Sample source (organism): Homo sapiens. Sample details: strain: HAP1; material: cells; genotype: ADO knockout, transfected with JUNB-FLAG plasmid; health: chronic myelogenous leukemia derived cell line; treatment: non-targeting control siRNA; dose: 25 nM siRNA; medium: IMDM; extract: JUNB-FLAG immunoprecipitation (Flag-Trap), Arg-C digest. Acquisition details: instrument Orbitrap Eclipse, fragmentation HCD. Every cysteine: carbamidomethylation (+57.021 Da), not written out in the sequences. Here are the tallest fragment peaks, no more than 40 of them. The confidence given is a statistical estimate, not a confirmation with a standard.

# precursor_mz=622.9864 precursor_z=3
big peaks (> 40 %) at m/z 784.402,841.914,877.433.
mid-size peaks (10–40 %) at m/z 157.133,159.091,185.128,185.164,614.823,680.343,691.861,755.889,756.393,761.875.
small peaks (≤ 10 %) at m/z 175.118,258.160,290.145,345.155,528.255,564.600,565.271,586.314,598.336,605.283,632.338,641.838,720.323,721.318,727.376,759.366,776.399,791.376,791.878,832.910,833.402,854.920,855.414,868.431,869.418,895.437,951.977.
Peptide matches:
1. LADGGATNQGRVEIFYR - high
Molecular formula: C81H127N25O26
Monoisotopic mass: 1865.9384 Da
Protein: Galectin-3-binding protein (LGALS3BP, Q08380)
Position in protein: 26-42
Protein's organism: Homo sapiens
Observed mass: 1865.937 Da
Order not shown by the fragments: G5-V12, F15-Y16
Peak identities:
175.118  y1
598.336  y4
727.376  y5
755.889  y13^2+
784.402  y14^2+
841.914  y15^2+
877.433  y16^2+
185.128  b2
691.861  b14^2+
632.338  y10-H2O^2+
832.910  y15-H2O^2+
833.402  y15-NH3^2+
868.431  y16-H2O^2+
157.133  a2
756.393  y13^2+ isotope